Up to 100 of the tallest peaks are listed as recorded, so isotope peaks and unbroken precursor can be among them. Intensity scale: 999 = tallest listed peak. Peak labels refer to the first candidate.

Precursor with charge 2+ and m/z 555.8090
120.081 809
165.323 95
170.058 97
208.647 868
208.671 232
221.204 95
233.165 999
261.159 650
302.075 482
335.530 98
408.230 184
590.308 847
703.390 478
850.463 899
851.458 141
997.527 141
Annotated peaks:
| m/z | ion |
|---|---|
| 590.308 | y5 |
| 703.390 | y6 |
| 850.463 | y7 |
| 997.527 | y8 |
| 261.159 | b2 |
| 408.230 | b3 |
| 233.165 | a2 |
| 120.081 | imm. F |
Sequence: LFFIGNMIR
Match probability: 99%
Formula: C53H83N13O11S
Cleavages seen: 4 of 8
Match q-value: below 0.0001
Protein: Peptide transporter (BSQ50_11795, A0A3Q8D0C0)
Residues: 188-196

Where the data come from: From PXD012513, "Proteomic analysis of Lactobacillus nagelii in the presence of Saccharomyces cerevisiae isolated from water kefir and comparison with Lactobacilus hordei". Cultures TCA-precipitated, acetone washed, urea lysis with glass-bead disruption, DTT reduction, chloroacetamide alkylation, trypsin digestion, C18 desalting; nanoLC C18 120 min gradient on Q Exactive HF, data-dependent HCD, label-free. Sample details: organism: Liquorilactobacillus hordei; strain: TMW 1.1822; material: whole culture cells; treatment: none (single culture); time: 10 hour; medium: water kefir medium. The protein sample was treated with trypsin for digestion. Instrument: Q Exactive HF (fragmentation by HCD).